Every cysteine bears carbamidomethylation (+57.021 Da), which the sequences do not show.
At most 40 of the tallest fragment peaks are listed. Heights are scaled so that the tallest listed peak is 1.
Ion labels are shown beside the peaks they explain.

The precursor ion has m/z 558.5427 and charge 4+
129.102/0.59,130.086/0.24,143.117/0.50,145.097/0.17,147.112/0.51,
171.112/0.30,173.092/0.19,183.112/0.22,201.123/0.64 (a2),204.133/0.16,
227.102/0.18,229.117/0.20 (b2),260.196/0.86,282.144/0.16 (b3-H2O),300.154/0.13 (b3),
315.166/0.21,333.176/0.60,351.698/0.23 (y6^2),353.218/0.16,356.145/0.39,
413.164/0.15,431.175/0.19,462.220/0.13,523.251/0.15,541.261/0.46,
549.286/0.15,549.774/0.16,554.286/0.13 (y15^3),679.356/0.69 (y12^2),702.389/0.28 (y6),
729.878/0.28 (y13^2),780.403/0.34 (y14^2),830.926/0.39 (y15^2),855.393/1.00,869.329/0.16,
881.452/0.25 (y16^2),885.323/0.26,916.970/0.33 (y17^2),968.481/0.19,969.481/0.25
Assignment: EVAVATTTTPEKAETPNSTKR
Confidence: 0.90
Elemental formula: C93H159N27O36; Monoisotopic mass: 2230.1441 Da; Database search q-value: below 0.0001; Source protein: Transcription termination factor Rho (rho, A0AAQ0RRM6); Organism: Bacteroides intestinalis; Neutral mass: 2230.142 Da

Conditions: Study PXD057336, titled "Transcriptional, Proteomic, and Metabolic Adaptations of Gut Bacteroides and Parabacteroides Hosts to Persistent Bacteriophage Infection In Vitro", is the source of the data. Digestion enzyme: trypsin. MS/MS on Orbitrap Exploris 480, fragmentation by HCD.